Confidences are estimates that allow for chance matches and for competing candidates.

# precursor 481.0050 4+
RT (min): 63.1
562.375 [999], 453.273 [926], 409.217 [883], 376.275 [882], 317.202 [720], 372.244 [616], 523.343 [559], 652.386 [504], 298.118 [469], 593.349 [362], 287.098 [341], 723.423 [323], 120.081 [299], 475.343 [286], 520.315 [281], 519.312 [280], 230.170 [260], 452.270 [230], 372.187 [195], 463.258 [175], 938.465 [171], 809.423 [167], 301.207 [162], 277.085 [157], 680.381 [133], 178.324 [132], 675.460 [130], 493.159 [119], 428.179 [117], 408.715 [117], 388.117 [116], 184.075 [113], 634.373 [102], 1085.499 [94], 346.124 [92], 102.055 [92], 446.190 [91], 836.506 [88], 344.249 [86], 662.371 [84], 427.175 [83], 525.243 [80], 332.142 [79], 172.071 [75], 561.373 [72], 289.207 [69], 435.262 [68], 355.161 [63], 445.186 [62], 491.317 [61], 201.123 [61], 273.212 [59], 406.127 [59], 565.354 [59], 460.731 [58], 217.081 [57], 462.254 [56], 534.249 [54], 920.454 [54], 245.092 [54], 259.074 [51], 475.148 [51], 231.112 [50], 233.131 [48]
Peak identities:
- 376.275: y1
- 317.202: b1
- 523.343: y2
- 652.386: y3
- 593.349: b3
- 723.423: y4
- 120.081: imm F
- 230.170: intact tag
- 452.270: a2
- 938.465: b6
- 809.423: b5
- 680.381: b4
- 493.159: int(SEEM[Oxidation])
- 388.117: int(EEM[Oxidation]-H2O)
- 634.373: y3-H2O
- 1085.499: b7
- 346.124: int(SEE)
- 102.055: imm E
- 836.506: y5
- 662.371: b4-H2O
- 289.207: a1
- 406.127: int(EEM[Oxidation])
- 565.354: a3
- 462.254: b2-H2O
- 920.454: b6-H2O
Rank 1: [TMT6plex]-SYLSEEM[Oxidation]IAEFK[TMT6plex] - 0.99
Molecular formula: C81[13C]8H139N15[15N]2O27S | Mass error: -2.5 ppm | Explained intensity: 42% | Bond coverage: 10 of 11 | Taxon: Mus musculus | Precursor neutral mass: 1919.991 Da

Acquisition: The sample was obtained from Mus musculus. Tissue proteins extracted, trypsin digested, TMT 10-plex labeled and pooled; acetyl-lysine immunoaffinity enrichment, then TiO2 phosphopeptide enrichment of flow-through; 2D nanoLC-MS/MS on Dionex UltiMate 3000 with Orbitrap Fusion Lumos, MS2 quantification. The peptides come from proteins digested with trypsin. Instrument | Orbitrap Fusion Lumos.